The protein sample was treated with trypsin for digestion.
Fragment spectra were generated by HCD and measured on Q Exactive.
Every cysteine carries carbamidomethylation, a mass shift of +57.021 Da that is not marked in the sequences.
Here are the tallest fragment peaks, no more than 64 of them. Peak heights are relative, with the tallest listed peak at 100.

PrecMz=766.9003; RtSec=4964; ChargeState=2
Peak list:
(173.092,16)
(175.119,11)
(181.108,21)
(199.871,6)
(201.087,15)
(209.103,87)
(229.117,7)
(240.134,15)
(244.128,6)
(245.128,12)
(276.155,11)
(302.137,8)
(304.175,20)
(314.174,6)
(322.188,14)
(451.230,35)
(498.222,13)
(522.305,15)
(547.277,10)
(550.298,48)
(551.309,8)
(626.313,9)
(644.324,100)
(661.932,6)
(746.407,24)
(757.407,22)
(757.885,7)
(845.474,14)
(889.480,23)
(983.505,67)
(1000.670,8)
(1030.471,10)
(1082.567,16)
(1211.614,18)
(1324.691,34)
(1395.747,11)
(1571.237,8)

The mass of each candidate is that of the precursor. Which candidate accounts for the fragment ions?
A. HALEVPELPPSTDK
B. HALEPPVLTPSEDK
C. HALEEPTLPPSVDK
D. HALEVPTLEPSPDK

Answer: A, HALEVPELPPSTDK. Matched b and y ions by option: 13 for A, 7 for B, 7 for C and 9 for D.

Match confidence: 0.99
Peak annotations:
181.108 a2
209.103 b2
229.117 internal EV
244.128 y2-H2O
304.175 b3-H2O
314.174 internal ALE
322.188 b3
451.230 b4
498.222 internal PPSTD
522.305 a5
547.277 y5
550.298 b5
626.313 y6-H2O
644.324 y6
757.407 y7
757.885 precursor-H2O²⁺
889.480 b8
983.505 y9
1082.567 y10
1211.614 y11
1324.691 y12
1395.747 y13